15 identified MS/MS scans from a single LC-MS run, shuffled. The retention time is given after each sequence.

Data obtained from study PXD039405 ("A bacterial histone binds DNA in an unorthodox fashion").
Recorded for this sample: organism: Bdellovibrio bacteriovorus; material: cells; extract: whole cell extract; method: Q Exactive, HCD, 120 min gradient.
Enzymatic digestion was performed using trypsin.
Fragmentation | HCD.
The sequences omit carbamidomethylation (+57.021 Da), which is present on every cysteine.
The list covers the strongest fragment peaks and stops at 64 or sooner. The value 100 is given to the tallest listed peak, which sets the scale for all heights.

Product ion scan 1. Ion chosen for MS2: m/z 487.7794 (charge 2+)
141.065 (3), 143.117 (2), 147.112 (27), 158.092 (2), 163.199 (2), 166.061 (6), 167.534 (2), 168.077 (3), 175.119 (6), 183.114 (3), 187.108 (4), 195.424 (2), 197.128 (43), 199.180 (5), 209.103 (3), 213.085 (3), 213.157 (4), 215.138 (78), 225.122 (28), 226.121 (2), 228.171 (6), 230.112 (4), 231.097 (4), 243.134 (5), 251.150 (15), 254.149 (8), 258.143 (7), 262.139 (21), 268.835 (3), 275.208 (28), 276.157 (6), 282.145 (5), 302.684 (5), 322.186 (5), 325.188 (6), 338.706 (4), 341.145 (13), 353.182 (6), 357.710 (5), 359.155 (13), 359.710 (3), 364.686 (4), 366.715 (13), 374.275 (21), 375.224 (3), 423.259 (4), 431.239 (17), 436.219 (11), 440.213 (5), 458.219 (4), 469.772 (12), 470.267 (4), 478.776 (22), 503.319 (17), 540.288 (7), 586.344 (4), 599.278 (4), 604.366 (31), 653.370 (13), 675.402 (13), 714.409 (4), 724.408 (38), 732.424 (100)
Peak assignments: 147.11 [y(1)], 213.09 [internal TE-H2O], 215.14 [a(2)], 225.12 [b(2)-H2O], 228.17 [internal VK], 230.11 [internal GAT], 231.10 [internal TE], 243.13 [b(2)], 275.21 [y(2)], 282.15 [b(3)-H2O], 302.68 [y(5)++], 353.18 [b(4)-H2O], 357.71 [y(7)-H2O++], 359.16 [internal GATE], 366.72 [y(7)++], 374.28 [y(3)], 423.26 [y(8)++], 478.78 [prec-H2O++], 503.32 [y(4)], 604.37 [y(5)], 675.40 [y(6)], 714.41 [y(7)-H2O], 732.42 [y(7)]
Possible identities:
1. ELGATEVKK - 99%
tR = 36.3 min

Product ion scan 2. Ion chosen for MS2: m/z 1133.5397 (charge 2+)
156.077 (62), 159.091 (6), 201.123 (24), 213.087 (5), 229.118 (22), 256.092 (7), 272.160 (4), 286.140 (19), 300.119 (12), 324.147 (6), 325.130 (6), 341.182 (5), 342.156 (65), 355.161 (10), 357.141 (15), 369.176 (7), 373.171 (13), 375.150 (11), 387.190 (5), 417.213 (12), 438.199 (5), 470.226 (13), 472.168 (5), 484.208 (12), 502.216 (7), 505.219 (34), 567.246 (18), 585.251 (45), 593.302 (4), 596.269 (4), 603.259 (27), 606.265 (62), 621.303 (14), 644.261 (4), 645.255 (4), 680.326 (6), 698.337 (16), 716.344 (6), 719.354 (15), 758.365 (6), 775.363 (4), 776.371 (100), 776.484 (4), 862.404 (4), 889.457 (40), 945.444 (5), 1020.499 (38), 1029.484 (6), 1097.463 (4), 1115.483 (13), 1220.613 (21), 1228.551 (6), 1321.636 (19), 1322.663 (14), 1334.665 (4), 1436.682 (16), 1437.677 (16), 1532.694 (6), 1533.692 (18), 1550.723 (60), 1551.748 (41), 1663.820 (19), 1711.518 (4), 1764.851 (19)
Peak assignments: 156.08 [y(1)], 159.09 [imm W], 201.12 [a(2)], 229.12 [b(2)], 272.16 [internal GIT], 286.14 [b(3)], 324.15 [y(2)-H2O], 342.16 [y(2)], 355.16 [b(4)-H2O], 373.17 [b(4)], 375.15 [internal GSET], 387.19 [internal LGSE], 484.21 [b(5)-H2O], 502.22 [b(5)], 505.22 [y(3)], 585.25 [b(6)-H2O], 603.26 [b(6)], 606.27 [y(4)], 698.34 [b(7)-H2O], 716.34 [b(7)], 719.35 [y(5)], 758.37 [y(6)-H2O], 776.37 [y(6)], 889.46 [y(7)], 1020.50 [y(8)], 1115.48 [b(11)-H2O], 1220.61 [y(10)], 1228.55 [b(12)-H2O], 1436.68 [y(12)], 1437.68 [y(12) 13C], 1533.69 [y(13)-NH3], 1550.72 [y(13)], 1663.82 [y(14)], 1764.85 [y(15)]
Possible identities:
1. DLGSETINDTSLMIGITYWH - 90%
2. DLGSETINDTSLMIGLTYWH - 10%
tR = 143.0 min

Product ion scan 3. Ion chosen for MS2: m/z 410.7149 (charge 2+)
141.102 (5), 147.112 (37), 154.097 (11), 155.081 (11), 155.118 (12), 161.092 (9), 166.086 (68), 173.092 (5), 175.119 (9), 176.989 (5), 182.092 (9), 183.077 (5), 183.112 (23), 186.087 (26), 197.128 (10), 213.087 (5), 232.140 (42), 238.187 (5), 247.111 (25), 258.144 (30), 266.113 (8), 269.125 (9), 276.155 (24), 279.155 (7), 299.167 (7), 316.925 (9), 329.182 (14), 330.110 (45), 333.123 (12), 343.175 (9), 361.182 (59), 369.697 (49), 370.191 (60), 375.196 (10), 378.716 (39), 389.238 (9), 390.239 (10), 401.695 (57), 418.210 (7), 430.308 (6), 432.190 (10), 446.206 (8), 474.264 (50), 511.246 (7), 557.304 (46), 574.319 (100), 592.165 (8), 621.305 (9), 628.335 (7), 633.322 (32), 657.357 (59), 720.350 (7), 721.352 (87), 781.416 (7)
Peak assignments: 147.11 [y(1)], 183.11 [b(2)-CH4SO], 247.11 [b(2)], 258.14 [y(2)-H2O], 276.16 [y(2)], 279.16 [y(5)-NH3++], 329.18 [y(6)-CH4SO++], 333.12 [internal M(+15.99)GQ], 361.18 [y(6)++], 378.72 [prec-CH4SO++], 389.24 [y(3)], 432.19 [b(4)], 446.21 [internal M(+15.99)GQI], 574.32 [y(5)], 657.36 [y(6)-CH4SO], 721.35 [y(6)]
Possible identities:
1. VM(+15.99)GQIEK - 99%
tR = 33.5 min

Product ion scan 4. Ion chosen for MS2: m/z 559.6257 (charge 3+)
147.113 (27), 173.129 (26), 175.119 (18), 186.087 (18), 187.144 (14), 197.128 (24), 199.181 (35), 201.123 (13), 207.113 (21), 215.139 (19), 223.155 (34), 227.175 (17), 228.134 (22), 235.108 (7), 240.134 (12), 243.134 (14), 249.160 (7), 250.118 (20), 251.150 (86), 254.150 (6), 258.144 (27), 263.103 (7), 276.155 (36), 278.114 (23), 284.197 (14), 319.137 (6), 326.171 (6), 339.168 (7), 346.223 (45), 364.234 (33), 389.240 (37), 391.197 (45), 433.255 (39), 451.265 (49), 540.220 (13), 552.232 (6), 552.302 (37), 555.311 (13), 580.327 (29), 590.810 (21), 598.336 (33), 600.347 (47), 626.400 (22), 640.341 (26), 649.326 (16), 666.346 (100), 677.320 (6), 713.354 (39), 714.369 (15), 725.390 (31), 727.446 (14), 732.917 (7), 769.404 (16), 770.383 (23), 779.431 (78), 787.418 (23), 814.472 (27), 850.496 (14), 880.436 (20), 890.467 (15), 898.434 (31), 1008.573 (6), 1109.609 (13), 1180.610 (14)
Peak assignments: 147.11 [y(1)], 173.13 [internal LS-CO], 186.09 [internal GQ], 199.18 [internal LL-CO], 201.12 [internal LS], 207.11 [internal SF-CO], 215.14 [internal LE-CO], 223.16 [a(2)], 227.18 [internal LL], 228.13 [internal IN], 235.11 [internal SF], 243.13 [internal LE], 250.12 [internal NY-CO], 251.15 [b(2)], 258.14 [y(2)-H2O], 263.10 [internal FD], 276.16 [y(2)], 278.11 [internal NY], 346.22 [b(3)-H2O], 364.23 [b(3)], 389.24 [y(3)], 391.20 [internal INY], 433.26 [b(4)-H2O], 451.27 [b(4)], 552.30 [y(4)], 580.33 [b(5)-H2O], 598.34 [b(5)], 649.33 [y(5)-NH3], 666.35 [y(5)], 713.35 [b(6)], 770.38 [b(7)], 779.43 [y(6)], 880.44 [b(8)-H2O], 890.47 [y(7)-NH3], 898.43 [b(8)]
Possible identities:
1. HLLSFDGQINYLEK - 99%
tR = 108.6 min

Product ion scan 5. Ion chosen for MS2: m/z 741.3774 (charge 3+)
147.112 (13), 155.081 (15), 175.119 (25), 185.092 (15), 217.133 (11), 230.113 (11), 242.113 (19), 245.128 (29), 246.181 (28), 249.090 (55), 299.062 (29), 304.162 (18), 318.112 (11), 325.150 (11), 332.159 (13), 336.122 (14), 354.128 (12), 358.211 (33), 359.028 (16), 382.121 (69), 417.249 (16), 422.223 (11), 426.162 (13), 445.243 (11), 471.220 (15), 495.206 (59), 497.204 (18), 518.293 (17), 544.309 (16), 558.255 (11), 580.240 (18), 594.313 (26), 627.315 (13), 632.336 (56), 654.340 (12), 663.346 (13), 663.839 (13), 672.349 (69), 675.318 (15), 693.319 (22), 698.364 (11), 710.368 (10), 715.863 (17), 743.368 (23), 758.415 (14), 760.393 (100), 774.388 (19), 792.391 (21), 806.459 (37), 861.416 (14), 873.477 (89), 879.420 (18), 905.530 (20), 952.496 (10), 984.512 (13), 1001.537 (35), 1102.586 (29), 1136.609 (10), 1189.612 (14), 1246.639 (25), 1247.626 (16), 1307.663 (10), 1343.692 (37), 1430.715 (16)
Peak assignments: 155.08 [internal PG], 175.12 [y(1)], 185.09 [b(2)-CH4SO], 217.13 [internal PF-CO], 230.11 [internal TQ], 242.11 [internal SPG], 245.13 [internal PF], 249.09 [b(2)], 304.16 [y(2)], 318.11 [b(3)-H2O], 332.16 [internal SPF], 336.12 [b(3)], 358.21 [internal PFL], 417.25 [y(3)], 445.24 [internal SPFL], 471.22 [internal PGSTQ], 518.29 [y(4)], 544.31 [internal PFLVS], 580.24 [b(5)], 632.34 [y(5)], 663.35 [y(12)-H2O++], 663.84 [y(12)-NH3++], 672.35 [y(12)++], 675.32 [b(6)-H2O], 693.32 [b(6)], 715.86 [y(13)++], 743.37 [y(6)-NH3], 760.39 [y(6)], 774.39 [b(7)-H2O], 792.39 [b(7)], 861.42 [b(8)-H2O], 873.48 [y(7)], 879.42 [b(8)], 984.51 [y(8)-NH3], 1001.54 [y(8)], 1102.59 [y(9)], 1189.61 [y(10)], 1246.64 [y(11)], 1343.69 [y(12)], 1430.72 [y(13)]
Possible identities:
1. M(+15.99)TSPFLVSPGSTQIQNTIER - 99%
tR = 115.8 min

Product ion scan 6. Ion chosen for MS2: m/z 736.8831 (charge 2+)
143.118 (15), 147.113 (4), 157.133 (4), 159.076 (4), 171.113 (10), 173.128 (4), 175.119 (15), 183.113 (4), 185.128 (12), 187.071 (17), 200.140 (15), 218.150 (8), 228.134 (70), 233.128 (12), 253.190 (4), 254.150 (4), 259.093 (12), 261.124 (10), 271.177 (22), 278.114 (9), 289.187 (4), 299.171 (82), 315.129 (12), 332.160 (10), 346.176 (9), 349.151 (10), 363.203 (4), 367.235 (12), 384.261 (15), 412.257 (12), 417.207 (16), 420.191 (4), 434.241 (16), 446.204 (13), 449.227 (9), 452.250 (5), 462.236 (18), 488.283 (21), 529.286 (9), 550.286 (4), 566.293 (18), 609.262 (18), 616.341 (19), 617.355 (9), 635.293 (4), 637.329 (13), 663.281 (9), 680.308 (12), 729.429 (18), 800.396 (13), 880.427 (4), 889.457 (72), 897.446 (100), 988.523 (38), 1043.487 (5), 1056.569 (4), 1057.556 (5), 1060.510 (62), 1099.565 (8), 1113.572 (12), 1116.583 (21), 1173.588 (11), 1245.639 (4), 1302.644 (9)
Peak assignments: 143.12 [a(2)], 171.11 [b(2)], 175.12 [y(1)], 200.14 [a(3)], 228.13 [b(3)], 315.13 [internal GEQ], 488.28 [y(4)], 550.29 [y(9)-NH3++], 566.29 [b(6)-H2O], 616.34 [y(5)], 729.43 [y(6)], 889.46 [y(7)], 988.52 [y(8)], 1099.57 [y(9)-NH3], 1116.58 [y(9)], 1302.64 [y(11)]
Possible identities:
1. GLGEQVCLQALER - 99%
Further peaks fit a co-eluting peptide: GGIAIYPYANYAAK, charge 2, m/z 736.38; its peaks: 147.11 [y(1)], 218.15 [y(2)], 289.19 [y(3)], 299.17 [b(4)], 412.26 [b(5)], 452.25 [y(4)], 637.33 [y(6)], 800.40 [y(7)], 897.45 [y(8)], 1060.51 [y(9)], 1173.59 [y(10)]
tR = 104.1 min

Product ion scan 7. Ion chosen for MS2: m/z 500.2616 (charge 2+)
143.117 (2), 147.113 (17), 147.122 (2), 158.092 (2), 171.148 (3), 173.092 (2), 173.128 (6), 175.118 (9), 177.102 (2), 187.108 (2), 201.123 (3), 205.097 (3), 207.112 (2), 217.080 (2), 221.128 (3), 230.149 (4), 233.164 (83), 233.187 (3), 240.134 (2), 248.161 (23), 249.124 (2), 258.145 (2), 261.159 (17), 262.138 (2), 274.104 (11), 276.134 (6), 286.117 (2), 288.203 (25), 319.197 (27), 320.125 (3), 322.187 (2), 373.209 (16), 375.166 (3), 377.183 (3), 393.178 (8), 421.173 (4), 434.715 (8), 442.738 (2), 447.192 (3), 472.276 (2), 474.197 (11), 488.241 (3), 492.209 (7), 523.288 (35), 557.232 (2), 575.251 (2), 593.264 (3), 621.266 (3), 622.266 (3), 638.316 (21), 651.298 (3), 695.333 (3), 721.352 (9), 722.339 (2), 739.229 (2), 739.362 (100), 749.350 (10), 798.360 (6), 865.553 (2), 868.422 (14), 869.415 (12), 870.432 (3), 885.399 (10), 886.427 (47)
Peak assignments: 147.11 [y(1)], 173.09 [internal AT], 177.10 [internal GF-CO], 205.10 [internal GF], 217.08 [internal TD], 221.13 [internal FT-CO], 230.15 [y(2)-H2O], 233.16 [a(2)], 248.16 [y(2)], 249.12 [internal FT], 261.16 [b(2)], 274.10 [internal TDG], 276.13 [internal GFA], 319.20 [y(3)], 320.13 [internal DGF], 377.18 [internal GFAT], 421.17 [internal FTDG], 434.72 [y(8)-H2O++], 523.29 [y(5)], 638.32 [y(6)], 721.35 [y(7)-H2O], 722.34 [y(7)-NH3], 739.36 [y(7)], 868.42 [y(8)-H2O], 886.43 [y(8)]
Possible identities:
1. IFTDGFATK - 99%
Further peaks fit a co-eluting peptide: LSFYDPEK, charge 2, m/z 499.74; its peaks: 201.12 [b(2)], 373.21 [y(3)], 651.30 [y(5)], 798.36 [y(6)], 885.40 [y(7)]
tR = 86.5 min

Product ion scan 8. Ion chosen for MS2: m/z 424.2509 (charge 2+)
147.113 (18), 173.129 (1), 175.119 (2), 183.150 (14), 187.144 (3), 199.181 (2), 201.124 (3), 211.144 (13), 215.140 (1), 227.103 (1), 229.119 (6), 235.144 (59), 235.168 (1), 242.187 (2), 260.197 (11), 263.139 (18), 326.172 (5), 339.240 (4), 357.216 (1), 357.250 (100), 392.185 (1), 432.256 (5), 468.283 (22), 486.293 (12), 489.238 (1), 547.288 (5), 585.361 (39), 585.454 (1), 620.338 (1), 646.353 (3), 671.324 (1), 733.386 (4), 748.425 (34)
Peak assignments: 147.11 [y(1)], 183.15 [internal PL-CO], 211.14 [internal PL], 227.10 [internal EP], 229.12 [internal VE], 235.14 [a(2)], 242.19 [y(2)-H2O], 260.20 [y(2)], 263.14 [b(2)], 326.17 [internal VEP], 339.24 [y(3)-H2O], 357.25 [y(3)], 392.19 [internal YVE], 468.28 [y(4)-H2O], 486.29 [y(4)], 489.24 [internal YVEP], 585.36 [y(5)], 748.43 [y(6)]
Possible identities:
1. VYVEPLK - 99%
Further peaks fit a co-eluting peptide: LSVDSGLR, charge 2, m/z 423.74; its peaks: 175.12 [y(1)], 201.12 [b(2)], 432.26 [y(4)], 547.29 [y(5)], 646.35 [y(6)], 733.39 [y(7)]
tR = 63.1 min

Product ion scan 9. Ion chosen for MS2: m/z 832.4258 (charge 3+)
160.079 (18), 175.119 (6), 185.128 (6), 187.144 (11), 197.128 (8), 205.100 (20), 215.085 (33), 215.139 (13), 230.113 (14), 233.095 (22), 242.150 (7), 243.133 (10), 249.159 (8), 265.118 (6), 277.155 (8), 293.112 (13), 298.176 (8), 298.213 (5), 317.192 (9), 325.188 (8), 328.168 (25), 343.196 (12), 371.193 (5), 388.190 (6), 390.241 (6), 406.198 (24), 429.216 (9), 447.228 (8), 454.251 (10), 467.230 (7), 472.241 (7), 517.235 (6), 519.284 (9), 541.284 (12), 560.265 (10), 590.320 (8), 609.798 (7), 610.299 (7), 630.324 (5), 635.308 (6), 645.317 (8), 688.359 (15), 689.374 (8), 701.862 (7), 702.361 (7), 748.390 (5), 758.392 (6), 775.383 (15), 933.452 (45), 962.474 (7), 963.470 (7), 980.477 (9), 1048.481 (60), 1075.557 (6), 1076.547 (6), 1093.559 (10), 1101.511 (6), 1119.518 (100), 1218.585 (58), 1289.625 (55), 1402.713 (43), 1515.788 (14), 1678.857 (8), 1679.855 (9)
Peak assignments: 175.12 [y(1)], 185.13 [internal LA], 187.14 [internal TL-CO], 197.13 [internal TL-H2O], 205.10 [a(2)], 215.09 [b(2)-H2O], 215.14 [internal TL], 230.11 [internal TQ], 233.10 [b(2)], 242.15 [internal QL], 243.13 [internal LE], 249.16 [internal YI-CO], 265.12 [internal EY-CO], 277.16 [internal YI], 293.11 [internal EY], 298.21 [internal ILA], 317.19 [y(3)], 325.19 [internal LTQ-H2O], 328.17 [b(3)-H2O], 343.20 [internal LTQ], 371.19 [internal QLE], 388.19 [y(7)++], 390.24 [internal YIL], 406.20 [internal LEY], 429.22 [b(4)-H2O], 447.23 [b(4)], 454.25 [y(4)], 467.23 [y(9)++], 472.24 [internal TQLE], 519.28 [internal LEYI], 541.28 [y(5)], 560.27 [y(11)++], 609.80 [y(12)++], 610.30 [y(12)++ 13C], 645.32 [y(13)++], 701.86 [y(14)++], 702.36 [y(14)++ 13C], 758.39 [y(15)++], 775.38 [y(7)], 933.45 [y(9)], 962.47 [b(8)-H2O], 963.47 [b(8)-H2O 13C], 980.48 [b(8)], 1048.48 [y(10)], 1075.56 [y(20)++], 1076.55 [b(9)-NH3], 1093.56 [b(9)], 1101.51 [y(11)-H2O], 1119.52 [y(11)], 1218.59 [y(12)], 1289.63 [y(13)], 1402.71 [y(14)], 1515.79 [y(15)], 1678.86 [y(16)], 1679.86 [y(16) 13C]
Possible identities:
1. MTLTQLEYILAVADTGSFSHAAR - 99%
tR = 133.9 min

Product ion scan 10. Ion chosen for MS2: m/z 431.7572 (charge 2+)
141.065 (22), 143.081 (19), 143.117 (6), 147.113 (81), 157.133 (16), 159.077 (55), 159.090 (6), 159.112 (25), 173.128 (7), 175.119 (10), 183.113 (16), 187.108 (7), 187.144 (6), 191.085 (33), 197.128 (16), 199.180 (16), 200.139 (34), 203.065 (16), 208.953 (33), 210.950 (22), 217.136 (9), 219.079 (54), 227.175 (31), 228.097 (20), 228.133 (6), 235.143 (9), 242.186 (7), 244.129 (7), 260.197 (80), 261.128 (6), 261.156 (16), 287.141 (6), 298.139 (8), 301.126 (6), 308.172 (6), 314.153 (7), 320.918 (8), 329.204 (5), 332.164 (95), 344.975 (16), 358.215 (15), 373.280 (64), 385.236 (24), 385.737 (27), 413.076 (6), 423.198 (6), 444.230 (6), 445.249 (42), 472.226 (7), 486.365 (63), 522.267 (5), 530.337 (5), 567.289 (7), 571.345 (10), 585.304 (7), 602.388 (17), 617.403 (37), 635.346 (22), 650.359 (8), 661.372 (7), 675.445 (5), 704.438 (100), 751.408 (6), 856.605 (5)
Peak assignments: 141.07 [b(2)-H2O], 147.11 [y(1)], 159.08 [b(2)], 228.10 [b(3)-H2O], 242.19 [y(2)-H2O], 260.20 [y(2)], 314.15 [internal SMI-H2O], 332.16 [internal SMI], 358.22 [internal MIL], 373.28 [y(3)], 445.25 [internal SMIL], 472.23 [b(5)-H2O], 486.37 [y(4)], 585.30 [b(6)-H2O], 617.40 [y(5)], 704.44 [y(6)]
Possible identities:
1. GTSMILLK - 99%
tR = 81.9 min

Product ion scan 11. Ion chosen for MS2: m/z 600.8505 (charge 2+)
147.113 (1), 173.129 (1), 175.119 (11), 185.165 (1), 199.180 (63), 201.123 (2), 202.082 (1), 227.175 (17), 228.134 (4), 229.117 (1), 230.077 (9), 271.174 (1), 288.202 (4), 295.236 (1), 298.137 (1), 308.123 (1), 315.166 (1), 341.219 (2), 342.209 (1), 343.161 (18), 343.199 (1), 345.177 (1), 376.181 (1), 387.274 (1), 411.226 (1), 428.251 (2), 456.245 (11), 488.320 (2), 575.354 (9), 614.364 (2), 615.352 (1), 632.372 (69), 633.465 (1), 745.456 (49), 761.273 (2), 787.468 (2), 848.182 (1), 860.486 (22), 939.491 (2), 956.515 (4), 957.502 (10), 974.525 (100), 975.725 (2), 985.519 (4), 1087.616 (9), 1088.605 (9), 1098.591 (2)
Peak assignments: 173.13 [internal TV-CO], 175.12 [y(1)], 199.18 [a(2)], 201.12 [internal TV], 202.08 [internal ND-CO], 227.18 [b(2)], 228.13 [internal IN], 229.12 [internal DL], 230.08 [internal ND], 271.17 [y(2)-NH3], 288.20 [y(2)], 341.22 [b(3)], 343.16 [internal IND], 345.18 [internal GSTV], 387.27 [y(3)], 428.25 [a(4)], 456.25 [b(4)], 488.32 [y(4)], 575.35 [y(5)], 614.36 [y(6)-H2O], 615.35 [y(6)-NH3], 632.37 [y(6)], 745.46 [y(7)], 860.49 [y(8)], 956.52 [y(9)-H2O], 957.50 [y(9)-NH3], 974.53 [y(9)], 1087.62 [y(10)]
Possible identities:
1. IINDLGSTVLR - 99%
tR = 95.9 min

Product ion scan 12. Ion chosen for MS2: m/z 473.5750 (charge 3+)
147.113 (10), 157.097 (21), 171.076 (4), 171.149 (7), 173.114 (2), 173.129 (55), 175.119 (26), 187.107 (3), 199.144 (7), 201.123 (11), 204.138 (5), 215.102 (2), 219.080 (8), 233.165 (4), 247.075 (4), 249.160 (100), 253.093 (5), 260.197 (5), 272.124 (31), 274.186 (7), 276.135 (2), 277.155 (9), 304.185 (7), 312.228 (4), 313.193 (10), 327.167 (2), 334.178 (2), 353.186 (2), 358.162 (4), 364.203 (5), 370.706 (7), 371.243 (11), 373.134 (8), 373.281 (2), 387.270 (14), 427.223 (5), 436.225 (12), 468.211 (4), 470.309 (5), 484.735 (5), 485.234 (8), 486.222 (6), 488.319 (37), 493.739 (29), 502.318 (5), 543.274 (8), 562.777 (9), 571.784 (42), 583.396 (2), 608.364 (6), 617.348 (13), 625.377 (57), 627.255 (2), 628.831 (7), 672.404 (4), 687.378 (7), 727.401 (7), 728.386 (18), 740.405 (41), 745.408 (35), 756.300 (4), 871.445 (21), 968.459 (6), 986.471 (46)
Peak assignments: 157.10 [internal GV], 175.12 [y(1)], 187.11 [internal VD-CO], 215.10 [internal VD], 219.08 [internal DM-CO], 247.08 [internal DM], 249.16 [a(2)], 253.09 [internal DH], 272.12 [internal GVD], 274.19 [y(2)], 277.16 [b(2)], 304.19 [y(5)-H2O++], 313.19 [y(5)++], 334.18 [b(3)], 370.71 [y(6)++], 387.27 [y(3)], 427.22 [y(7)-H2O++], 436.23 [y(7)++], 470.31 [y(4)-H2O], 484.74 [y(8)-H2O++], 488.32 [y(4)], 493.74 [y(8)++], 543.27 [y(9)++], 562.78 [y(10)-H2O++], 571.78 [y(10)++], 625.38 [y(5)], 740.41 [y(6)], 871.45 [y(7)], 968.46 [y(8)-H2O], 986.47 [y(8)]
Possible identities:
1. YIGVDMDHTLVR - 99%
tR = 90.0 min

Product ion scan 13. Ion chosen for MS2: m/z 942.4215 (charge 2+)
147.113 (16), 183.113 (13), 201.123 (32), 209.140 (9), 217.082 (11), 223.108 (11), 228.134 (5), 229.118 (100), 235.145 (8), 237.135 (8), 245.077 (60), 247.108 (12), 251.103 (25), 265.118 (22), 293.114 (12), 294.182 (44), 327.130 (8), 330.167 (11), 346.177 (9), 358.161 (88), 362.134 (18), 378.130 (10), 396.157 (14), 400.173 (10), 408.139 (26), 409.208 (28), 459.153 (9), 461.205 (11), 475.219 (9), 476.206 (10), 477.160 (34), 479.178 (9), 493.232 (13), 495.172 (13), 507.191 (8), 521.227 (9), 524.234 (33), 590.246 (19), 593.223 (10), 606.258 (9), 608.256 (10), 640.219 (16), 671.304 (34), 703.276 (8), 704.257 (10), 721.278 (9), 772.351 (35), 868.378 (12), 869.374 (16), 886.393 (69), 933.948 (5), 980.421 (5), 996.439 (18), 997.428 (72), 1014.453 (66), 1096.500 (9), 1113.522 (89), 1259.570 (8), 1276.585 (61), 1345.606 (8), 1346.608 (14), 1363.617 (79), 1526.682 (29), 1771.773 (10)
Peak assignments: 147.11 [y(1)], 201.12 [a(2)], 217.08 [internal DE-CO], 223.11 [internal YS-CO], 228.13 [internal VQ], 229.12 [b(2)], 245.08 [internal DE], 251.10 [internal YS], 265.12 [internal EY-CO], 293.11 [internal EY], 294.18 [y(2)], 330.17 [a(3)], 358.16 [b(3)], 378.13 [internal FDD], 408.14 [internal DEY], 409.21 [y(3)], 479.18 [internal TFDD], 493.23 [a(4)], 495.17 [internal DEYS], 521.23 [b(4)], 524.23 [y(4)], 590.25 [b(5)-H2O], 608.26 [b(5)], 671.30 [y(5)], 772.35 [y(6)], 868.38 [y(7)-H2O], 869.37 [y(7)-NH3], 886.39 [y(7)], 996.44 [y(8)-H2O], 997.43 [y(8)-NH3], 1014.45 [y(8)], 1096.50 [y(9)-NH3], 1113.52 [y(9)], 1259.57 [y(10)-NH3], 1276.59 [y(10)], 1345.61 [y(11)-H2O], 1363.62 [y(11)], 1526.68 [y(12)]
Possible identities:
1. IDEYSYVQNTFDDFK - 99%
tR = 126.8 min

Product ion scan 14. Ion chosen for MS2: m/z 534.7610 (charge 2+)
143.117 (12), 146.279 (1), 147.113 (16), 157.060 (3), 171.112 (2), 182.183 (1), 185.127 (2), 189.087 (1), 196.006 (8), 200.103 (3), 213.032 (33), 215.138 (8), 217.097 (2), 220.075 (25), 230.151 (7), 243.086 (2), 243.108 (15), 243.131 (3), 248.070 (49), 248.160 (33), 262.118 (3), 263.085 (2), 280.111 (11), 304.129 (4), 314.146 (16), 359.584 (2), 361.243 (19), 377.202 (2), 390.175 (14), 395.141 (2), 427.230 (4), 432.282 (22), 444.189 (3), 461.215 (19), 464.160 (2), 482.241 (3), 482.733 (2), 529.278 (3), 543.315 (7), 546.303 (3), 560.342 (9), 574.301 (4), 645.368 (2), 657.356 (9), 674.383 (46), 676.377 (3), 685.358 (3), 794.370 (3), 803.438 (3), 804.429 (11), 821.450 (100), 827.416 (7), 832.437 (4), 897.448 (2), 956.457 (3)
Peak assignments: 147.11 [y(1)], 185.13 [internal AL], 200.10 [internal QA], 215.14 [internal LT], 220.08 [a(2)], 230.15 [y(2)-H2O], 243.11 [internal NQ], 248.07 [b(2)], 248.16 [y(2)], 262.12 [internal FN], 314.15 [internal NQA], 361.24 [y(3)], 390.18 [internal FNQ], 395.14 [b(3)], 427.23 [internal NQAL], 432.28 [y(4)], 461.22 [internal FNQA], 482.24 [y(8)-H2O++], 482.73 [y(8)-NH3++], 543.32 [y(5)-NH3], 560.34 [y(5)], 657.36 [y(6)-NH3], 674.38 [y(6)], 803.44 [y(7)-H2O], 804.43 [y(7)-NH3], 821.45 [y(7)]
Possible identities:
1. SCFNQALTK - 99%
tR = 57.2 min

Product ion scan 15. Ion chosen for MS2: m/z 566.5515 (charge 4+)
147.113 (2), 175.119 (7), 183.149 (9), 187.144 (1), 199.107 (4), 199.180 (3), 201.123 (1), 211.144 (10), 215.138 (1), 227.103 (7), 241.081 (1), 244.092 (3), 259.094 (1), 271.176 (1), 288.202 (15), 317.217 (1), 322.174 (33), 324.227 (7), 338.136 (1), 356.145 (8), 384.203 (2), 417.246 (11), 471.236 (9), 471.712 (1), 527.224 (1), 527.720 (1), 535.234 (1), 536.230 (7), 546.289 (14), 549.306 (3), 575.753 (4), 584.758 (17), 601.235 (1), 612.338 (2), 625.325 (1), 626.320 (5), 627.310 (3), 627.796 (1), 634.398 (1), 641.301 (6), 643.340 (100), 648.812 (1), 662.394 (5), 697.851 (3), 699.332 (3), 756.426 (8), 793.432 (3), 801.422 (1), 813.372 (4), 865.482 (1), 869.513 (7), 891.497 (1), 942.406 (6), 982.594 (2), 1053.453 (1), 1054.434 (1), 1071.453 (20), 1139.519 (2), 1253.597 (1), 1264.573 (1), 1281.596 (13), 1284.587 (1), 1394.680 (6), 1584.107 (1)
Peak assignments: 175.12 [y(1)], 183.15 [internal PL-CO], 199.11 [internal EP-CO], 211.14 [internal PL], 227.10 [internal EP], 241.08 [internal EE-H2O], 244.09 [internal NE], 259.09 [internal EE], 271.18 [y(2)-NH3], 288.20 [y(2)], 322.17 [y(5)++], 324.23 [internal PLL], 338.14 [internal EEP-H2O], 356.15 [internal EEP], 384.20 [b(3)], 417.25 [y(3)], 471.24 [b(4)], 471.71 [b(8)++], 527.22 [b(9)-H2O++], 527.72 [b(9)-NH3++], 536.23 [b(9)++], 546.29 [y(4)], 575.75 [b(10)-H2O++], 584.76 [b(10)++], 625.33 [y(5)-H2O], 626.32 [y(5)-NH3], 641.30 [b(11)++], 643.34 [y(5)], 699.33 [b(6)], 756.43 [y(6)], 813.37 [b(7)], 869.51 [y(7)], 942.41 [b(8)], 982.59 [y(8)], 1053.45 [b(9)-H2O], 1054.43 [b(9)-NH3], 1071.45 [b(9)], 1253.60 [a(11)], 1264.57 [b(11)-NH3], 1281.60 [b(11)], 1394.68 [b(12)]
Possible identities:
1. VFHSPMNEEPLLLIPEELR - 99%
tR = 128.0 min